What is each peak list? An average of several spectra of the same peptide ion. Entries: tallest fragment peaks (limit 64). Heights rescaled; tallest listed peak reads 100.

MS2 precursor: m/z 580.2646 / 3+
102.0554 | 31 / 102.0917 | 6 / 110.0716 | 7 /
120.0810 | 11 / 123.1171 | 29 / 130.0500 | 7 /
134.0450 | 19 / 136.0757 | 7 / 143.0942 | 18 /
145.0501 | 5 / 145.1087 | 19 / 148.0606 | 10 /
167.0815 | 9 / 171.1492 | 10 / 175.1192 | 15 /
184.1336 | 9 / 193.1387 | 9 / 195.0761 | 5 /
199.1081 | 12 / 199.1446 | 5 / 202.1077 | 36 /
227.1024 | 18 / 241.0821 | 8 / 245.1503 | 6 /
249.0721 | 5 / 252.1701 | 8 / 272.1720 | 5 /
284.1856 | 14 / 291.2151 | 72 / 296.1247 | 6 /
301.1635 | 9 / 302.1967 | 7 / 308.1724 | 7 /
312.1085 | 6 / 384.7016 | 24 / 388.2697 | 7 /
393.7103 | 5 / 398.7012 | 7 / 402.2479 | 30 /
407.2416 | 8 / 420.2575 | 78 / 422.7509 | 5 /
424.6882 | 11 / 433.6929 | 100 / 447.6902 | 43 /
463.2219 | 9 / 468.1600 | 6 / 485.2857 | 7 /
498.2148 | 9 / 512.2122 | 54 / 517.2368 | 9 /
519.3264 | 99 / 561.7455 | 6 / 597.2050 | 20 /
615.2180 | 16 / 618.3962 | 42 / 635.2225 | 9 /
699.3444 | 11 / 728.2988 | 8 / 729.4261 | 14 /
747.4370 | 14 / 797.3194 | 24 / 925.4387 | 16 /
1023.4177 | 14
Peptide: [+144.1021]-S[+79.9663]SSELS[+79.9663]PEVVEK[+144.1021]
Assignment confidence: 75%
Lower-ranked matches: [+144.1021]-SS[+79.9663]SELS[+79.9663]PEVVEK[+144.1021], probability 25%
Too few site-determining ions to place the modification firmly.
Species: Mus musculus
Ion assignments for the leading candidate:
519.3264 y3+
420.2575 y2+
291.2151 y1+
618.3962 y4+
102.0554 immonium E
402.2479 y2-H2O+
797.3194 b6-H3PO4+
597.2050 b4-H2O+
145.1087 cleaved tag
227.1024 int(PE)
615.2180 b4+
747.4370 y5+
729.4261 y5-H2O+
1023.4177 b8-H3PO4+
199.1081 int(PE-CO)
171.1492 int(VV-CO)
517.2368 b4-H3PO4+
301.1635 b2-H3PO4+
728.2988 b5+
312.1085 b1+
468.1600 b3-H2O+
422.7509 y6++
199.1446 int(VV)

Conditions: This sample is of Mus musculus origin. Fragmentation was done with HCD.